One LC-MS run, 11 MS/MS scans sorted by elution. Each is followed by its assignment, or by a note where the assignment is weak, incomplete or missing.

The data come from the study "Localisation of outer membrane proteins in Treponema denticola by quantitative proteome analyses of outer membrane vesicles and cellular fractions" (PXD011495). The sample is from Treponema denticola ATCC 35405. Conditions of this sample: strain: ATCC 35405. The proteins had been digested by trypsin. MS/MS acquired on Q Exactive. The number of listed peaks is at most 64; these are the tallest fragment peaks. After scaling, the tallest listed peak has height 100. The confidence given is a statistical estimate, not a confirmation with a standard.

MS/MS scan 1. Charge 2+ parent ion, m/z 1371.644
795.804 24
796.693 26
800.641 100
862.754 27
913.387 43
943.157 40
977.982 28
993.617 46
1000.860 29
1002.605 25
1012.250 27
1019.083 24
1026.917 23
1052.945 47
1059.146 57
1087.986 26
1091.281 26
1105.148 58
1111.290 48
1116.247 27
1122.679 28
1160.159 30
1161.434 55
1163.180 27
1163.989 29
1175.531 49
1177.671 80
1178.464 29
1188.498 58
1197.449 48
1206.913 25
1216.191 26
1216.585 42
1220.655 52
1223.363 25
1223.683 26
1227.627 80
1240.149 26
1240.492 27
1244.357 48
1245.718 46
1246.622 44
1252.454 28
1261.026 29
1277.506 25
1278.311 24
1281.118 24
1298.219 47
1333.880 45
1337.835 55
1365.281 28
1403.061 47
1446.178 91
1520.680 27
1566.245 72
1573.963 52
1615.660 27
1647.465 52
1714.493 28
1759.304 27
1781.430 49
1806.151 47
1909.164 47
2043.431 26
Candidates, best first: none found

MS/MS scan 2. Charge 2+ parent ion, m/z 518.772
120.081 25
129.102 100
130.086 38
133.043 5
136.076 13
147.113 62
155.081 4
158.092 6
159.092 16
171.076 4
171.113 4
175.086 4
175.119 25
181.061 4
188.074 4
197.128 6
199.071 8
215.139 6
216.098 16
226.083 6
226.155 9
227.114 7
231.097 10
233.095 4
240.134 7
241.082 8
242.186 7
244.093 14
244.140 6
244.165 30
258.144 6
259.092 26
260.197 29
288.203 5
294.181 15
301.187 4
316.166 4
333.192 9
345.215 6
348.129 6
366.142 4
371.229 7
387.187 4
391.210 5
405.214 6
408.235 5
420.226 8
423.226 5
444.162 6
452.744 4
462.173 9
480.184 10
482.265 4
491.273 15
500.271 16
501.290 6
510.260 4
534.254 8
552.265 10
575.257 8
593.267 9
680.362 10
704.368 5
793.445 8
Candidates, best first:
1. NELKEEFK | 0.90
Modified residues: none | Elemental formula: C46H73N11O16 | Calculated mass: 1035.5237 Da
Matched peaks:
120.081 25 imm F
129.102 100 y1-H2O
130.086 38 y1-NH3
133.043 5 ?
136.076 13 ?
147.113 62 y1
155.081 4 ?
158.092 6 ?
159.092 16 ?
171.076 4 ?
171.113 4 ?
175.086 4 ?
175.119 25 ?
181.061 4 ?
188.074 4 ?
197.128 6 ?
199.071 8 ?
215.139 6 ?
216.098 16 a2
226.083 6 b2-H2O
226.155 9 ?
227.114 7 ?
231.097 10 ?
233.095 4 ?
240.134 7 ?
241.082 8 ?
242.186 7 ?
244.093 14 b2
244.140 6 ?
244.165 30 ?
258.144 6 ?
259.092 26 ?
260.197 29 ?
288.203 5 ?
294.181 15 y2
301.187 4 ?
316.166 4 ?
333.192 9 ?
345.215 6 ?
348.129 6 ?
366.142 4 ?
371.229 7 internal ELK
387.187 4 internal KEE
391.210 5 ?
405.214 6 y3-H2O
408.235 5 ?
420.226 8 ?
423.226 5 y3
444.162 6 ?
452.744 4 y7-H2O^2+
462.173 9 ?
480.184 10 ?
482.265 4 ?
491.273 15 ?
500.271 16 internal ELKE
501.290 6 ?
510.260 4 precursor-NH3^2+
534.254 8 y4-H2O
552.265 10 y4
575.257 8 ?
593.267 9 ?
680.362 10 y5
704.368 5 ?
793.445 8 y6

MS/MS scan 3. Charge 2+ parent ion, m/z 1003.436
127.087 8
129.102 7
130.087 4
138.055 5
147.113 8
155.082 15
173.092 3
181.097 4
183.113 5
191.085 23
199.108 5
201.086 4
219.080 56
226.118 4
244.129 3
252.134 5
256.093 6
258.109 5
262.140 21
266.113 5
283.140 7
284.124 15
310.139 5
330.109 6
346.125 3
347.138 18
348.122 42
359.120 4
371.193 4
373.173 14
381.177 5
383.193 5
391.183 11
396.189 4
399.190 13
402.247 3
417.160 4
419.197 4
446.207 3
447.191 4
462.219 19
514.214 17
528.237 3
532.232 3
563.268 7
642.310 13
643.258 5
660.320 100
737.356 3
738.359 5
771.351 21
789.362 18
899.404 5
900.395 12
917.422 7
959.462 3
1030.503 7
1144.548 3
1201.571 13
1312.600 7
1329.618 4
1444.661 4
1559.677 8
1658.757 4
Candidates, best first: no peptide assigned

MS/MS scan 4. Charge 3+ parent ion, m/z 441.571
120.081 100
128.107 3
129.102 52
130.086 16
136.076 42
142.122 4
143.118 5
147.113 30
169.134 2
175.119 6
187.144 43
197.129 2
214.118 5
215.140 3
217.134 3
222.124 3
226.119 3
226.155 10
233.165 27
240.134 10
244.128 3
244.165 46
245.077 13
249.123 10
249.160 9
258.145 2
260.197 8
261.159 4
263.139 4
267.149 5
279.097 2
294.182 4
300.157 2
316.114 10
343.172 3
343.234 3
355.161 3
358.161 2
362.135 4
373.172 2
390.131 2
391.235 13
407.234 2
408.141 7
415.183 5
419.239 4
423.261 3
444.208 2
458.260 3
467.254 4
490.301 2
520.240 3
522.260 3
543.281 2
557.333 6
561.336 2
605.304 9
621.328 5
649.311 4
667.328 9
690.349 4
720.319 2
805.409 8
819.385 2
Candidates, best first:
1. LFEKDEAVFPK | 0.99
Modified residues: none | Elemental formula: C63H95N13O18 | Calculated mass: 1321.6918 Da
Matched peaks:
120.081 100 imm F
128.107 3 ?
129.102 52 y1-H2O
130.086 16 y1-NH3
136.076 42 ?
142.122 4 ?
143.118 5 ?
147.113 30 y1
169.134 2 ?
175.119 6 ?
187.144 43 ?
197.129 2 ?
214.118 5 ?
215.140 3 ?
217.134 3 ?
222.124 3 ?
226.119 3 ?
226.155 10 y2-H2O
233.165 27 a2
240.134 10 internal EK-H2O
244.128 3 internal KD
244.165 46 y2
245.077 13 internal DE
249.123 10 ?
249.160 9 ?
258.145 2 internal EK
260.197 8 ?
261.159 4 b2
263.139 4 ?
267.149 5 ?
279.097 2 ?
294.182 4 ?
300.157 2 internal EAV
316.114 10 internal DEA
343.172 3 ?
343.234 3 ?
355.161 3 ?
358.161 2 ?
362.135 4 ?
373.172 2 b6-NH3^2+
390.131 2 ?
391.235 13 y3
407.234 2 ?
408.141 7 ?
415.183 5 internal DEAV
419.239 4 ?
423.261 3 ?
444.208 2 internal KDEA
458.260 3 ?
467.254 4 y8^2+
490.301 2 y4
520.240 3 internal FEKD
522.260 3 ?
543.281 2 ?
557.333 6 ?
561.336 2 y5
605.304 9 y10^2+
621.328 5 ?
649.311 4 ?
667.328 9 ?
690.349 4 ?
720.319 2 ?
805.409 8 y7
819.385 2 ?

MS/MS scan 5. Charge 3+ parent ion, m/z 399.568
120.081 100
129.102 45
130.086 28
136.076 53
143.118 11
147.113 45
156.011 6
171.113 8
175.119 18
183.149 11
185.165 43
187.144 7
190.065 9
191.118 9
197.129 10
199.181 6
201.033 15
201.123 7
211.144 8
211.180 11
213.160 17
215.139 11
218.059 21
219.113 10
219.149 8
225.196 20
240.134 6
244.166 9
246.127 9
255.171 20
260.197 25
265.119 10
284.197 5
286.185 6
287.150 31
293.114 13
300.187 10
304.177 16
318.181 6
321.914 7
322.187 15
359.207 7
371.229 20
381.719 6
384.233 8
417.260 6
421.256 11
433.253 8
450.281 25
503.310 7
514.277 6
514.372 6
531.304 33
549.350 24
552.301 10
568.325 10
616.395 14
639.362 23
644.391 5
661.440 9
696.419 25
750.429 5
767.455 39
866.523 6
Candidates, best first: unknown

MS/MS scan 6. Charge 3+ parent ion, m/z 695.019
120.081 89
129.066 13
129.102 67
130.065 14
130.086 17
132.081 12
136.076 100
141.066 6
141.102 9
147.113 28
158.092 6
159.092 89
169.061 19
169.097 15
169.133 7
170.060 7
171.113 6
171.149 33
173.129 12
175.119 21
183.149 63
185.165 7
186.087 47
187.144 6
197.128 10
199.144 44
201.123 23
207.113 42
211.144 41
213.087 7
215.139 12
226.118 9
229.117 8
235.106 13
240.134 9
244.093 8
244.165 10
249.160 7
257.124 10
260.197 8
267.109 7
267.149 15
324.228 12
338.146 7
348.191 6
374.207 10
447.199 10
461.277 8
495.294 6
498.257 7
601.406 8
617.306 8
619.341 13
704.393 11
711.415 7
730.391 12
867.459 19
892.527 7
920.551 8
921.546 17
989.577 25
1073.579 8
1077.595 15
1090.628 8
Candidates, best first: unidentified

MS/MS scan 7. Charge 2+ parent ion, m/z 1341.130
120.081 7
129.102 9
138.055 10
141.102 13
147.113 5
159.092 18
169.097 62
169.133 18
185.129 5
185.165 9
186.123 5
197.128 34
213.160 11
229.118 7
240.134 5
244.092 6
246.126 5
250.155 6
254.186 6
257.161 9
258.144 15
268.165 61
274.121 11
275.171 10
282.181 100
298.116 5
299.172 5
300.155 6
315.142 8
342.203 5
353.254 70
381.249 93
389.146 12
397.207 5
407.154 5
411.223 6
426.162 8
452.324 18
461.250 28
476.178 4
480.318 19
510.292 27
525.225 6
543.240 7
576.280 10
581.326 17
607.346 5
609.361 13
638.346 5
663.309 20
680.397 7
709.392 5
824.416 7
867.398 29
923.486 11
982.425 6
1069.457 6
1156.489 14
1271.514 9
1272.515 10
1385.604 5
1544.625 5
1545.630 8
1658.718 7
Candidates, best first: no peptide assigned

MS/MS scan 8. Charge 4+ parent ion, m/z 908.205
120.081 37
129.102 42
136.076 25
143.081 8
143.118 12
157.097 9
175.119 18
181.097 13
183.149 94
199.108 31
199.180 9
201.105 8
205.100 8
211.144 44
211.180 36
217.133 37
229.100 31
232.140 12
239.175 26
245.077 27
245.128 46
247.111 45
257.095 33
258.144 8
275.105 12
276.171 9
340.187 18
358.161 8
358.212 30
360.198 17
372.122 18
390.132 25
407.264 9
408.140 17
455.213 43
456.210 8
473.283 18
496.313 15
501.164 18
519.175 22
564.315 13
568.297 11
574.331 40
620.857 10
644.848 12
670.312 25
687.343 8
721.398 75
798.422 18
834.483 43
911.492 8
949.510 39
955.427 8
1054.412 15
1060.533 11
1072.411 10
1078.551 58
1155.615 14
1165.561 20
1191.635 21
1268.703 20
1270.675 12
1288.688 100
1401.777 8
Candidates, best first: unidentified

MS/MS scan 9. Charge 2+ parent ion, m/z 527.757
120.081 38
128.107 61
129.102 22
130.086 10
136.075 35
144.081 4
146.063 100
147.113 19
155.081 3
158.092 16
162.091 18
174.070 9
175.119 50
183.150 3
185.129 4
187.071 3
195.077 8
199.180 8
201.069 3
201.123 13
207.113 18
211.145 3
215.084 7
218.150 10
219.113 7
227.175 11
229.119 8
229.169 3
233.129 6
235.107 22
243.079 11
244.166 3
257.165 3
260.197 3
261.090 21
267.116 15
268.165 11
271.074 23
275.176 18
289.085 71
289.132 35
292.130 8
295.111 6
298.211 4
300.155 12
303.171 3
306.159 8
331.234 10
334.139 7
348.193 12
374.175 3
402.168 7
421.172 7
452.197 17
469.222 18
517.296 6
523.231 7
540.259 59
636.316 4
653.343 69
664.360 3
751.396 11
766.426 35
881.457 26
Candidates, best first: no peptide assigned

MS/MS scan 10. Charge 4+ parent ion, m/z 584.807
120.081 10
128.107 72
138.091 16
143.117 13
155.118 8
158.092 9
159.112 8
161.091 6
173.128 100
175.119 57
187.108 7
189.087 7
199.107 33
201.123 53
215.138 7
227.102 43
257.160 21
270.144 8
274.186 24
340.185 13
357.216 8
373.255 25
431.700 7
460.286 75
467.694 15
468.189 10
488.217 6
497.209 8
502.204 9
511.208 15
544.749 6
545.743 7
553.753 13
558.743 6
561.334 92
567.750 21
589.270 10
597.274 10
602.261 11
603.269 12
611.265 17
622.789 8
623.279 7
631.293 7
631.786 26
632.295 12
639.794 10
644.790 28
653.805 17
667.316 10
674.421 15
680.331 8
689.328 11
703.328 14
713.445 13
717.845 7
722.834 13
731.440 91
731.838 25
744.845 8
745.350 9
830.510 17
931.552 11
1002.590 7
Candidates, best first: no confident match

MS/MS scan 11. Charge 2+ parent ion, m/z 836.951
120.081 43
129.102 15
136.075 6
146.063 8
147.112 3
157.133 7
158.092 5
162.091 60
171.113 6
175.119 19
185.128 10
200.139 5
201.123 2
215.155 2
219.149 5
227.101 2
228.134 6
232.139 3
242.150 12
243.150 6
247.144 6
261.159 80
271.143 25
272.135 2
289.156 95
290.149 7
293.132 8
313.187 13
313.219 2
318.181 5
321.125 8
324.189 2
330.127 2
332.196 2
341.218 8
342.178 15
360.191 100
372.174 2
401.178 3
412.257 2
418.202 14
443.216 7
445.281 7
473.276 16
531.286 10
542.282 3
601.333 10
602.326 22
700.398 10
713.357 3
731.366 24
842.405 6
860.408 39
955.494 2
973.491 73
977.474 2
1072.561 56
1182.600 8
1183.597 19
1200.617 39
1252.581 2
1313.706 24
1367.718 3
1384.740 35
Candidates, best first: no confident match